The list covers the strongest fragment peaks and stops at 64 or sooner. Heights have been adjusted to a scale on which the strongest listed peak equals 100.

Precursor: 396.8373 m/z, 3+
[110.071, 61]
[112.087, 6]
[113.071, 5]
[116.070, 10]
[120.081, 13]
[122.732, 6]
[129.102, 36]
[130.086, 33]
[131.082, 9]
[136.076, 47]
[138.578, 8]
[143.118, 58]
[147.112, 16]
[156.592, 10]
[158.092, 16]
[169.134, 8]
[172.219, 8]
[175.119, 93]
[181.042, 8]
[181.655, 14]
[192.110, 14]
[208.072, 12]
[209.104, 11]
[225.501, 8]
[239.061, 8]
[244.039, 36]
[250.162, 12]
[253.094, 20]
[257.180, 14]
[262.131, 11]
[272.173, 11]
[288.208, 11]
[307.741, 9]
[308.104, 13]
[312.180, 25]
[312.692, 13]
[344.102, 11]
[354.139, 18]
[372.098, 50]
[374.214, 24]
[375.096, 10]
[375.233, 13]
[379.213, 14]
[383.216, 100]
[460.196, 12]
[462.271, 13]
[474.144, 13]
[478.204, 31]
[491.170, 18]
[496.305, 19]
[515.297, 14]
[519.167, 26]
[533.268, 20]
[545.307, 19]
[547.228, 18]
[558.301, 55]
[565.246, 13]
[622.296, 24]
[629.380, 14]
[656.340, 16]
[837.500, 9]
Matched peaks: 175.12 y1, 288.21 y2, 375.23 y3, 462.27 y4, 158.09 y1-17, 545.31 y5-64, 110.07 imm(H), 112.09 imm(R-17)
Best match: DPDHDM[Oxidation]SSLR - 0.90
Molecular formula: C46H73N15O20S | Precursor mass error: +2.0 ppm | Intensity explained: 18% | Cleavages seen: 4 of 9 | Protein match: Long-chain-fatty-acid--CoA ligase FadD13 (fadD14, O53406) | Protein's organism: Mycobacterium tuberculosis

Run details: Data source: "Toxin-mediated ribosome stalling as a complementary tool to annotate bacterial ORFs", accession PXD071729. Organism(s): Mycobacterium tuberculosis H37Rv. Proteins were digested with trypsin. MS/MS acquired on Orbitrap Eclipse.